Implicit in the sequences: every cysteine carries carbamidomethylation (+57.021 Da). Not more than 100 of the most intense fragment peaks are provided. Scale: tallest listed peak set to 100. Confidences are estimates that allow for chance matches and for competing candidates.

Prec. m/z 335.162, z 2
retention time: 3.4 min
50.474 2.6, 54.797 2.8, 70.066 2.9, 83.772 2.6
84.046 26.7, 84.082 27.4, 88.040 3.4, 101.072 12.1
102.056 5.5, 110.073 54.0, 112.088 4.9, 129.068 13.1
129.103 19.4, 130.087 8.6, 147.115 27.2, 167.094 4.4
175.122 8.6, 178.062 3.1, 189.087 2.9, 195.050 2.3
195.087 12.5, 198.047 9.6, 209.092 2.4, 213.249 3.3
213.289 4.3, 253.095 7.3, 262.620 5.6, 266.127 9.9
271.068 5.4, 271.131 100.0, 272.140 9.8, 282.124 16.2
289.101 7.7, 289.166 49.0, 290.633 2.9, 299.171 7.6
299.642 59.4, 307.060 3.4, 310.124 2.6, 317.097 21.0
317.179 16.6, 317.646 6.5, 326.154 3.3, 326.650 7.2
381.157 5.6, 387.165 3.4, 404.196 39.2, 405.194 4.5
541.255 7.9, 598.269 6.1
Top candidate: AGHDGGR, probability 70%; alternatively another sequence or form, probability 30%
Precursor neutral mass: 668.309 Da
Assignments: imm(D) 88.040, a2 101.072, imm(H) 110.073, imm(R-NH3) 112.088, b2 129.068, y1 175.122, HD internal 253.095, y5-NH3++ 262.620, b3 266.127, y5++ 271.131, y3-NH3 272.140, y3 289.166, y6-H2O++ 290.633, y6++ 299.642, prec-H2O++ 326.154, prec-NH3++ 326.650, b4 381.157, y4-NH3 387.165, y4 404.196, y5 541.255, y6 598.269

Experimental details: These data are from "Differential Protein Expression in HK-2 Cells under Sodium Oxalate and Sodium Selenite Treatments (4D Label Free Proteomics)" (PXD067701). Organism of origin: Homo sapiens. Urea lysis, FASP trypsin digestion; nanoLC (EASY nLC 1200, 30 cm C18, 150 min gradient) on Q Exactive HF-X, data-dependent acquisition, HCD top 60. The sample: strain: HK-2; material: cells; treatment: sodium oxalate. The proteins had been digested by trypsin. Fragmentation used: HCD.